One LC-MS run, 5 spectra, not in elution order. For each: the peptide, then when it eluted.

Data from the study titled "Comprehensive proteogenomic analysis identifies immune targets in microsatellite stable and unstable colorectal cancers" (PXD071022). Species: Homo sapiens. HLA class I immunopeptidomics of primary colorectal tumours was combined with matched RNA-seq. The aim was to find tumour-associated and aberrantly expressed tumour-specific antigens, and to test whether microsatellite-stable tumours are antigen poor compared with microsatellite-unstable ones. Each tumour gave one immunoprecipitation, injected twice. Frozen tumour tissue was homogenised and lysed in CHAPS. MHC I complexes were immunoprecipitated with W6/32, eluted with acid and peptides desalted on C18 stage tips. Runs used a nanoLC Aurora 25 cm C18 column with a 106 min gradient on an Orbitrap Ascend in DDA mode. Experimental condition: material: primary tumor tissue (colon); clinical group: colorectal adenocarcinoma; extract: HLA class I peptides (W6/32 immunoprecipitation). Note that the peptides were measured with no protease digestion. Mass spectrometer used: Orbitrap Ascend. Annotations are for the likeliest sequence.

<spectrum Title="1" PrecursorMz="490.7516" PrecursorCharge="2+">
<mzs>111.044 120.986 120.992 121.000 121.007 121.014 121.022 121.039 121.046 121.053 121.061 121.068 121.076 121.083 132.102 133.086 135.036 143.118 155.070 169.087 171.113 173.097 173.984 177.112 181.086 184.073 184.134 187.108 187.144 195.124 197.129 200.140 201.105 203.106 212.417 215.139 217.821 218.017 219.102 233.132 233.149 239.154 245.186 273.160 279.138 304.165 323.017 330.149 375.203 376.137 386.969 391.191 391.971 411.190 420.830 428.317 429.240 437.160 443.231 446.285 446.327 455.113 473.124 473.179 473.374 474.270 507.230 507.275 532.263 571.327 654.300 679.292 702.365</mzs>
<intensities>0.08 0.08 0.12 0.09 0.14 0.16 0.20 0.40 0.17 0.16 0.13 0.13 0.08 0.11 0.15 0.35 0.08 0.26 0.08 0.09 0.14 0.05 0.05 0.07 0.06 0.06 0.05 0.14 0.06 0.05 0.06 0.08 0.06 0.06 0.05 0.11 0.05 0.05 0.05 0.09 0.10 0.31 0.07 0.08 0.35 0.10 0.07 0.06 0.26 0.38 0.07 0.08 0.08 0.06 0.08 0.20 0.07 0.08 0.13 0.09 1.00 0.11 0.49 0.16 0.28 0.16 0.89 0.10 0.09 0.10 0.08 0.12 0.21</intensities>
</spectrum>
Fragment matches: 132.102 = y1, 143.118 = a2, 171.113 = b2, 215.139 = y2-CH4SO, 279.138 = y2, 304.165 = internal VGF, 375.203 = internal AVGF, 376.137 = internal PMM[Oxidation], 443.231 = y4-CH4SO, 474.270 = b5, 507.230 = y4, 571.327 = b6, 654.300 = y5, 702.365 = b7
Best match: VAVGFPMM[Oxidation]I
Chance of being right: 0.98
Eluted at 110.6 min

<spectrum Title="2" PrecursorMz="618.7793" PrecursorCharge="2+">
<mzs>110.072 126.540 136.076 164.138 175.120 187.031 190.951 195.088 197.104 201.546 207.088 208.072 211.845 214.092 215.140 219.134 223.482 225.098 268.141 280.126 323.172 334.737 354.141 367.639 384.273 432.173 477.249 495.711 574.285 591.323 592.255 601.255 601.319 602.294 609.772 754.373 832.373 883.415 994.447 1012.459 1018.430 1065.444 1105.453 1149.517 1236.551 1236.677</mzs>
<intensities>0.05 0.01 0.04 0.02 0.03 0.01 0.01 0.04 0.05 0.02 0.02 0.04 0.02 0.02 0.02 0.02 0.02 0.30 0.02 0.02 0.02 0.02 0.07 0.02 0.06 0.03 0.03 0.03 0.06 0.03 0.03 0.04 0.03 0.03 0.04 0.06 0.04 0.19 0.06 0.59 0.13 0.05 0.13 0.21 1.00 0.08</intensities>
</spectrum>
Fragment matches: 110.072 = imm H, 136.076 = imm Y, 197.104 = a2, 207.088 = b2-H2O, 219.134 = y2, 225.098 = b2, 354.141 = b3, 609.772 = p-H2O++, 754.373 = y6, 883.415 = y7, 994.447 = y8-H2O, 1012.459 = y8, 1018.430 = b8, 1105.453 = b9, 1149.517 = y9, 1236.551 = p
Best match: SHEESREYSL
Chance of being right: 0.99
Eluted at 35.8 min

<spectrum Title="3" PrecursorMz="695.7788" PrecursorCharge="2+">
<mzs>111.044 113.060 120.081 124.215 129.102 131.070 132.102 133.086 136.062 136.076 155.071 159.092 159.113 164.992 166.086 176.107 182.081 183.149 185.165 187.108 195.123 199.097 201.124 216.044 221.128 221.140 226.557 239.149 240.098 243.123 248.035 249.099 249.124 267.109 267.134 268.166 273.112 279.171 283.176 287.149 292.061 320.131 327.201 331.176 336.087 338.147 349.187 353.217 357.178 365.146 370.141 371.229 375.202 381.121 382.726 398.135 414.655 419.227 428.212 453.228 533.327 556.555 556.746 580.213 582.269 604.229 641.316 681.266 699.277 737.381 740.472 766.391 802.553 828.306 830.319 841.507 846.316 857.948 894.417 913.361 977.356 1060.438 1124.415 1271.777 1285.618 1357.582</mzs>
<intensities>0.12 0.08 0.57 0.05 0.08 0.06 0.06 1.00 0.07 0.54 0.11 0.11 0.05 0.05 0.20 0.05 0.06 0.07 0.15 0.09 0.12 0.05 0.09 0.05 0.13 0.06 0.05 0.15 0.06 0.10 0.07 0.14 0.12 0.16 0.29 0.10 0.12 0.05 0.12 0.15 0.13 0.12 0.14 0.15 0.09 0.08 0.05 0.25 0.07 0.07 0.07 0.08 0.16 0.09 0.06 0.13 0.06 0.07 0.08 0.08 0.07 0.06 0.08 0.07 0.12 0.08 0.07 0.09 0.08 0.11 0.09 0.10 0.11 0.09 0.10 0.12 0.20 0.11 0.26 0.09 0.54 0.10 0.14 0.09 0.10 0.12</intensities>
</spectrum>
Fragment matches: 120.081 = imm F, 166.086 = y1, 249.099 = b2-H2O, 249.124 = y2-H2O, 267.109 = b2, 267.134 = y2, 338.147 = b3, 414.655 = b7-H2O++, 604.229 = b10-H2O++, 681.266 = b6-H2O, 699.277 = b6, 828.306 = b7-H2O, 846.316 = b7, 913.361 = b8-CH4SO, 977.356 = b8, 1124.415 = b9
Best match: EHAMETM[Oxidation]MFTF
Chance of being right: 0.90
Close rivals: EHAMETMM[Oxidation]FTF [0.05]
The peaks do not settle the modification site.
Eluted at 111.3 min

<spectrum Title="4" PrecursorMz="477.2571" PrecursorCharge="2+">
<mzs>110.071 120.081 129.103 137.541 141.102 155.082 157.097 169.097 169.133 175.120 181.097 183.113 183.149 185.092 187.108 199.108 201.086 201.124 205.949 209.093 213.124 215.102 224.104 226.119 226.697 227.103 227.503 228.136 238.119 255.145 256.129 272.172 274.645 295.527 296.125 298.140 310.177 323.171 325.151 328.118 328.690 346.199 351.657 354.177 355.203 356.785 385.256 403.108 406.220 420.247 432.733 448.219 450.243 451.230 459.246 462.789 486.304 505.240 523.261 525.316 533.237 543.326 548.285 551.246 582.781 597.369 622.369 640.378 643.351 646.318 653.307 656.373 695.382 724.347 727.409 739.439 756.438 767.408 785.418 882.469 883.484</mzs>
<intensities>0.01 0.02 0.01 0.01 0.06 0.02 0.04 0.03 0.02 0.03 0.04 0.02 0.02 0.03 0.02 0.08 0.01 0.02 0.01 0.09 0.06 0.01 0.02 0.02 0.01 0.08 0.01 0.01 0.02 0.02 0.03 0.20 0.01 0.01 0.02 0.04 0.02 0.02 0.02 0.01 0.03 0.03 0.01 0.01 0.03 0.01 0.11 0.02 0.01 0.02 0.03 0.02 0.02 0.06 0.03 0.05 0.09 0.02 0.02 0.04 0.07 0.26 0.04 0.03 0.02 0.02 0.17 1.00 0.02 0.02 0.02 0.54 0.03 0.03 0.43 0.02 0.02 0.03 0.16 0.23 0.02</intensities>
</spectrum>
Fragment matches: 155.082 = internal PG, 157.097 = internal PS-CO, 175.120 = y1, 185.092 = internal PS, 199.108 = a2, 209.093 = b2-H2O, 227.103 = b2, 238.119 = internal PGT-H2O, 255.145 = y2-NH3, 256.129 = internal PGT, 272.172 = y2, 296.125 = b3-H2O, 355.203 = y7-H2O++, 385.256 = y3, 486.304 = y4, 525.316 = y5-H2O, 543.326 = y5, 551.246 = b6-H2O, 622.369 = y6-H2O, 640.378 = y6, 727.409 = y7
Best match: EPSPGTLPR
Chance of being right: 0.99
Eluted at 35.7 min

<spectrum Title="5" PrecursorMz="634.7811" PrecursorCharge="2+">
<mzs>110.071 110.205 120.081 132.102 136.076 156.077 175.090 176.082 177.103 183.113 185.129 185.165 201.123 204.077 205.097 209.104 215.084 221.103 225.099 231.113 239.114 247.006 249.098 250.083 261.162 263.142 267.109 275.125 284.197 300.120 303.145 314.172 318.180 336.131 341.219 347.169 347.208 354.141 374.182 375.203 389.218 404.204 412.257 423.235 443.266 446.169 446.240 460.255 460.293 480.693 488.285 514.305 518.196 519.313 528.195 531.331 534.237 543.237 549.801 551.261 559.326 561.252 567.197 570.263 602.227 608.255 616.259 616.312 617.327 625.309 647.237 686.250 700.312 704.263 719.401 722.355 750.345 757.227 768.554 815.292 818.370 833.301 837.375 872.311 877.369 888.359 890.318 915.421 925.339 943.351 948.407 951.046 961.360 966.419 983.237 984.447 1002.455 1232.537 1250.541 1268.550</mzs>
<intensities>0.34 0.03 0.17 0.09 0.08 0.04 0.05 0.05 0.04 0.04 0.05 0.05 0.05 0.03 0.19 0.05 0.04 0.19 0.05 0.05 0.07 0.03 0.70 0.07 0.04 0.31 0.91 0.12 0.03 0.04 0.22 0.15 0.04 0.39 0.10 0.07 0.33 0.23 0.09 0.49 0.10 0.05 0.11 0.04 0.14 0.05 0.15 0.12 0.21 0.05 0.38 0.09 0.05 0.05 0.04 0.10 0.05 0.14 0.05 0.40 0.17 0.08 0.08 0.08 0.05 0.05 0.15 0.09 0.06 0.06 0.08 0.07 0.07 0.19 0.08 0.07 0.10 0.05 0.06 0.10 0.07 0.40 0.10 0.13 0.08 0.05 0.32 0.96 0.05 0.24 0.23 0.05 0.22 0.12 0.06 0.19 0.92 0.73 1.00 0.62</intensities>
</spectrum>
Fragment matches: 110.071 = imm H, 120.081 = imm F, 239.114 = a2, 249.098 = b2-H2O, 267.109 = b2, 300.120 = internal PSD, 303.145 = y2, 314.172 = internal LEA, 336.131 = b3-H2O, 354.141 = b3, 374.182 = y3, 543.237 = b10-H2O++, 561.252 = y10-H2O++, 570.263 = y10++, 616.312 = y5, 818.370 = y7, 877.369 = b8-H2O, 915.421 = y8, 948.407 = b9-H2O, 966.419 = b9, 984.447 = y9-H2O, 1002.455 = y9, 1268.550 = p
Best match: EHSPSDLEAHF
Chance of being right: 0.99
Eluted at 56.9 min